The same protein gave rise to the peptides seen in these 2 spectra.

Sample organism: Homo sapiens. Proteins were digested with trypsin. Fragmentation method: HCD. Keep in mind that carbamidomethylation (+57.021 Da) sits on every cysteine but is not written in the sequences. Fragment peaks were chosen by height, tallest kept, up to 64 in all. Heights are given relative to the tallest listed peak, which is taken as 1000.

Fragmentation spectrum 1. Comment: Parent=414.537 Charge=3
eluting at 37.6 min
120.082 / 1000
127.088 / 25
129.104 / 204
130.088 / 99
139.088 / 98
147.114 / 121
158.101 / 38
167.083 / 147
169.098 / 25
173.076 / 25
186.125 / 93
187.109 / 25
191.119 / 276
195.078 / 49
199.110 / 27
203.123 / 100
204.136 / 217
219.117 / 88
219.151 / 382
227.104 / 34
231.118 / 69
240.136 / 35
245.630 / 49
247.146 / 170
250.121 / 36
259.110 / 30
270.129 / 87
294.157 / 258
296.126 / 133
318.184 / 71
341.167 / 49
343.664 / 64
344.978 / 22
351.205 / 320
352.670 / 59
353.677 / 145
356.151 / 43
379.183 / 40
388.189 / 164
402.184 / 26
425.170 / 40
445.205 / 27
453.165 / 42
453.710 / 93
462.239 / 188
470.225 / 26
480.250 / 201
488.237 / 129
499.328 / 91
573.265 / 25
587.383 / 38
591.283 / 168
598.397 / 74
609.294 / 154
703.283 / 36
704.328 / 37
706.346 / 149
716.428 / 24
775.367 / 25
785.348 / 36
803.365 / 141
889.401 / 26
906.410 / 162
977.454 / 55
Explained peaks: 147.114 = y1 +K, 204.136 = y2 +G, 351.205 = y3 +F, 480.250 = y4 +E, 609.294 = y5 +E, 706.346 = y6 +P, 353.677 = y6²⁺, 247.146 = b2 +VF, 318.184 = b3 +A, 129.104 = y1-H2O, 130.088 = y1-NH3, 186.125 = y2-H2O, 187.109 = y2-NH3, 462.239 = y4-H2O, 591.283 = y5-H2O, 775.367 = y7-H2O, 388.189 = y7-H2O²⁺, 906.410 = y8-H2O, 453.710 = y8-H2O²⁺, 977.454 = y9-H2O, 219.151 = a2, 191.119 = internal-FA-CO, 199.110 = internal-PE-CO, 219.117 = internal-FA, 227.104 = internal-PE, 356.151 = internal-PEE, 120.082 = imm. F
Possible peptides:
* VFAMSPEEFGK, 99%

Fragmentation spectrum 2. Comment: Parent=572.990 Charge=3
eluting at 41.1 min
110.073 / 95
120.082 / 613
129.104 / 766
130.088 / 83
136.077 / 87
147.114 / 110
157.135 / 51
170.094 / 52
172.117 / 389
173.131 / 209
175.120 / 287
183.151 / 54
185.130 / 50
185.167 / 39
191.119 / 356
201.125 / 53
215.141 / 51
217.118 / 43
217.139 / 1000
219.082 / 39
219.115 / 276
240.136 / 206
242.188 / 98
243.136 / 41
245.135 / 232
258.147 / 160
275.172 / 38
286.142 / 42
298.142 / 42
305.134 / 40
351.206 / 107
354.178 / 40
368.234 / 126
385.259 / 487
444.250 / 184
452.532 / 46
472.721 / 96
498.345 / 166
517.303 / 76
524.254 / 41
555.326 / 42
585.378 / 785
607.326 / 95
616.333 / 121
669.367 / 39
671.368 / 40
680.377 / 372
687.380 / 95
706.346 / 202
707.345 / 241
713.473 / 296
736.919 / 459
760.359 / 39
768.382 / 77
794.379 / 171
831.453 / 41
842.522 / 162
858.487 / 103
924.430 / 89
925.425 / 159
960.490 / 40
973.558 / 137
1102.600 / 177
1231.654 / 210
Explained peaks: 175.120 = y1 +R, 385.259 = y3 +PI, 498.345 = y4 +L, 585.378 = y5 +S, 713.473 = y6 +K, 842.522 = y7 +E, 973.558 = y8 +M, 1102.600 = y9 +E, 1231.654 = y10 +E, 616.333 = y10²⁺, 680.377 = y11²⁺ +K, 736.919 = y12²⁺ +L, 245.135 = b2 +MI, 368.234 = y3-NH3, 607.326 = y10-H2O²⁺, 671.368 = y11-H2O²⁺, 217.139 = a2, 173.131 = internal-SL-CO, 201.125 = internal-SL, 240.136 = internal-KE-H2O, 242.188 = internal-LK, 258.147 = internal-KE
Possible peptides:
* MILKEEMEKSLPIR, 99%

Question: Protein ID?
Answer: Dematin (DMTN, Q08495).

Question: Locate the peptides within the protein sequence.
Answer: MILKEEMEKSLPIR (251-264), VFAMSPEEFGK (379-389).

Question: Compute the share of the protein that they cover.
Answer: Together they cover 25 out of 405 residues (6%).